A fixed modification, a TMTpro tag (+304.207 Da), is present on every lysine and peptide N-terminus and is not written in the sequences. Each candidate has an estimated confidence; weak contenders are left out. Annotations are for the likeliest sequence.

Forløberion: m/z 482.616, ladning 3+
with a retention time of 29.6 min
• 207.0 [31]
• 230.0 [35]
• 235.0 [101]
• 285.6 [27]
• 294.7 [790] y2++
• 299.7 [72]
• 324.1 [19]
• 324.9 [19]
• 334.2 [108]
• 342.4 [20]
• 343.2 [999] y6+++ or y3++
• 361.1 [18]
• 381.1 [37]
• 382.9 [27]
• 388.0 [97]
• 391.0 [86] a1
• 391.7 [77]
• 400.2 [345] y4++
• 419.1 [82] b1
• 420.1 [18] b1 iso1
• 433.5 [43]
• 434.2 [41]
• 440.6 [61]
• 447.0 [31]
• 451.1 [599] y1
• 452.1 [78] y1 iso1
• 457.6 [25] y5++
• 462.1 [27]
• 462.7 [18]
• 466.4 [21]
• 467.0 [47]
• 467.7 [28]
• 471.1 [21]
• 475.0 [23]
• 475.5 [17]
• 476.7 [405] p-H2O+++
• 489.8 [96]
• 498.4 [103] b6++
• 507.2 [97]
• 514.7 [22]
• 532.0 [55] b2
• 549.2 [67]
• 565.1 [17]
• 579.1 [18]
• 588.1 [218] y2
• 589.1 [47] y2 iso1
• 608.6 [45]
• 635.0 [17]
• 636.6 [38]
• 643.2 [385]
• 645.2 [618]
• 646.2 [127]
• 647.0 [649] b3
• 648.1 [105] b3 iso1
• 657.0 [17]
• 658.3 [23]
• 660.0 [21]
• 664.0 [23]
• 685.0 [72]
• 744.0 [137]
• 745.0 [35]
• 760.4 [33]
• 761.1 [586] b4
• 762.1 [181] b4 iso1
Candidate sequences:
* NIDNPHK	99%
Mods: only the fixed ones
Formula: C51[13C]14H106N14[15N]4O18
Theoretical neutral mass: 1444.8284 Da
Bonds covered: 6 of 6

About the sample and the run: The sample analysed here came from Bacillus phage SPO1. The sample: material: phage-infected cell lysate; extract: soluble protein after heat treatment (PISA); multiplexed conditions: buffer control, 3′3′-cGAMP 200 µM, 3′3′-cGG 200 µM; heat gradient 48–58 °C. The protease used was trypsin. MS/MS on Orbitrap Eclipse, fragmentation by CID. The fragment scans are low resolution (about ±0.5 m/z).